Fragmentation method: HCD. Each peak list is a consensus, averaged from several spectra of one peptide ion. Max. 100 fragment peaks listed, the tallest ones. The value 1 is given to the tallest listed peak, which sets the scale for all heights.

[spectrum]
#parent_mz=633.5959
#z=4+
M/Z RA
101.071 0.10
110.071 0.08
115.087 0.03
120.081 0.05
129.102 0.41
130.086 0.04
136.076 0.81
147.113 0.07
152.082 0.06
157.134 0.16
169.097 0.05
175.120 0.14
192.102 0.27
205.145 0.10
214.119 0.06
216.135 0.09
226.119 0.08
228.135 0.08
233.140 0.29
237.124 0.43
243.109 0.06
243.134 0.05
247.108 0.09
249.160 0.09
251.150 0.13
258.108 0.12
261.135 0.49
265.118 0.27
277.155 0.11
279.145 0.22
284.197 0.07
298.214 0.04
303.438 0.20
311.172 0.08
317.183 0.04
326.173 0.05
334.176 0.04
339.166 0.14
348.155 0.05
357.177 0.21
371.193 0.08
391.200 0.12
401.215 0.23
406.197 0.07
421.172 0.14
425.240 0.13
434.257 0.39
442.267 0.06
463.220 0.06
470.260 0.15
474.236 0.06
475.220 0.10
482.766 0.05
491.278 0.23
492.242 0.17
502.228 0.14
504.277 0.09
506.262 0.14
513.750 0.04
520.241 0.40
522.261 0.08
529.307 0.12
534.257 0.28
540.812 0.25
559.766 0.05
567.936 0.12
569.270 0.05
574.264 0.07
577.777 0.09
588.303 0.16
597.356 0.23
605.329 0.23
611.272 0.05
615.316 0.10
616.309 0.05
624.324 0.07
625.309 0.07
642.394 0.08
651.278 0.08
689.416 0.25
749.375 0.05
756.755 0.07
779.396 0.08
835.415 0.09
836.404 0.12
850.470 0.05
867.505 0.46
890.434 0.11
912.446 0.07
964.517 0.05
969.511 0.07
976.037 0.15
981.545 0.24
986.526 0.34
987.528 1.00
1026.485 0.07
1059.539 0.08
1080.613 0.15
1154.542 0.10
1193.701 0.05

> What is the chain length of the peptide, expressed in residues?
22 residues.

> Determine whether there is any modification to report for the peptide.
No modifications to list.

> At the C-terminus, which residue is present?
Arginine (R).

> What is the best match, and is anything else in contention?
YTTSKPAYNQIAIVNPQLKPER
How sure: 0.99

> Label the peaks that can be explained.
* 175.120 = y1
* 401.215 = y3
* 529.307 = y4
* 642.394 = y5
* 867.505 = y7
* 434.257 = y7^2
* 981.545 = y8
* 491.278 = y8^2
* 1080.613 = y9
* 540.812 = y9^2
* 1193.701 = y10
* 597.356 = y10^2
* 689.416 = y12^2
* 976.037 = y17^2
* 265.118 = b2
* 749.375 = b7
* 912.446 = b8
* 1026.485 = b9
* 513.750 = b9^2
* 1154.542 = b10
* 577.777 = b10^2
* 192.102 = y3-H2O^2
* 850.470 = y7-NH3
* 964.517 = y8-NH3
* 482.766 = y8-NH3^2
* 247.108 = b2-H2O
* 348.155 = b3-H2O
* 569.270 = b10-NH3^2
* 625.309 = b11-H2O^2
* 237.124 = a2
* 284.197 = AIV internal
* 298.214 = IAI internal
* 311.172 = VNP internal
* 317.183 = TSK internal
* 574.264 = PAYNQ internal
* 101.071 = Imm-Q
* 136.076 = Imm-Y